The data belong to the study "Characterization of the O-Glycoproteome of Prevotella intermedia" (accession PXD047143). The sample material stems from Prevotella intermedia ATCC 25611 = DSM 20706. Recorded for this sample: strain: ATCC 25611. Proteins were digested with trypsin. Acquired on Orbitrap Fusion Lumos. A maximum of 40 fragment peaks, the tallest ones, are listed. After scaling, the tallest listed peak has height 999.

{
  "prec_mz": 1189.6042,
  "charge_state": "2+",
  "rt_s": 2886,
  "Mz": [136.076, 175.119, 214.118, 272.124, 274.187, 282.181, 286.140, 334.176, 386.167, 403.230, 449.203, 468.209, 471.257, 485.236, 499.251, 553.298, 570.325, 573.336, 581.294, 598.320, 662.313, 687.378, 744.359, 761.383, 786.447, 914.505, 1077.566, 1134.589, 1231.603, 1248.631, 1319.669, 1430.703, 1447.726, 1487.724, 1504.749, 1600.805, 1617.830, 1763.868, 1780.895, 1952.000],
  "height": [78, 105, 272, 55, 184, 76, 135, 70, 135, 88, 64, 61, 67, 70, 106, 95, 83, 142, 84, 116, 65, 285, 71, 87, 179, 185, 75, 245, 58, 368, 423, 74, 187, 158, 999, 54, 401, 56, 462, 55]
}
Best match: VNVDGIYLGQANGYQVNGLEVR (confidence 99%)
Calculated mass: 2377.2026 Da; Error: -3.7 ppm; Matched intensity: 93%; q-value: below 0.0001
Labelled peaks: immonium Y (136.076), y1 (175.119), b2 (214.118), int VDG (272.124), y2 (274.187), int DGI (286.140), int GIY (334.176), int NVDG (386.167), y3 (403.230), int DGIY (449.203), b5-NH3 (468.209), b5 (485.236), a6 (570.325), y5 (573.336), b6-NH3 (581.294), b6 (598.320), y6 (687.378), b7-NH3 (744.359), b7 (761.383), y7 (786.447), y8 (914.505), y9 (1077.566), y10 (1134.589), y11-NH3 (1231.603), y11 (1248.631), y12 (1319.669), y13-NH3 (1430.703), y13 (1447.726), y14-NH3 (1487.724), y14 (1504.749), y15-NH3 (1600.805), y15 (1617.830), y16-NH3 (1763.868), y16 (1780.895)